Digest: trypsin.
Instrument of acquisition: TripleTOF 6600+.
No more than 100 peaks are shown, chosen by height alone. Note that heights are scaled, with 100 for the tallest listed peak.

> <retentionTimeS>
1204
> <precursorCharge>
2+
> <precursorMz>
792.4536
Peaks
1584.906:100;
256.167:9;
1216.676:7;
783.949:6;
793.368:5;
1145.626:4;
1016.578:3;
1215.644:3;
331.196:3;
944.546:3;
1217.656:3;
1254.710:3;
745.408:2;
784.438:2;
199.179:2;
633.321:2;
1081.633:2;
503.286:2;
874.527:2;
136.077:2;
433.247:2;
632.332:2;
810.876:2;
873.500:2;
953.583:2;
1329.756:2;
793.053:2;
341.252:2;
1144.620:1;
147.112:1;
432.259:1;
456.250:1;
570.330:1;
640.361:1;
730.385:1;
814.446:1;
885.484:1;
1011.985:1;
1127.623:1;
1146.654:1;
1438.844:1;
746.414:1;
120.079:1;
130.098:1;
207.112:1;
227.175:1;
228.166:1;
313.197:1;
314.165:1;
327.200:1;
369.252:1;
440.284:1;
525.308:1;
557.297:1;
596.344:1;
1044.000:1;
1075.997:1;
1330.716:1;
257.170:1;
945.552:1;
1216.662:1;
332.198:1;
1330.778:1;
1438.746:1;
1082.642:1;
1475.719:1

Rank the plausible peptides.
AALIAEAAKLEATPSK (high)

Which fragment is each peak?
147.112 → y1
228.166 → a3
256.167 → b3
257.170 → b3 iso1
314.165 → y3-NH3
331.196 → y3
332.198 → y3 iso1
341.252 → a4
369.252 → b4
440.284 → b5
503.286 → y5
632.332 → y6
640.361 → b7
745.408 → y7
746.414 → y7 iso1
783.949 → prec-NH3++
873.500 → y8
944.546 → y9
945.552 → y9 iso1
1081.633 → b11
1082.642 → b11 iso1
1144.620 → y11
1215.644 → y12

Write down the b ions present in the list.
b3, b4, b5, b7 and b11.

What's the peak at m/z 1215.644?
Identity of m/z 1215.644: y12 - the last 12 residues (AEAAKLEATPSK), charge 1+.

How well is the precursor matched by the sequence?
The theoretical value, m/z 792.4538, yields a relative error of -0.2 ppm.

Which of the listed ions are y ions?
y1, y3, y5, y6, y7, y8, y9, y11 and y12.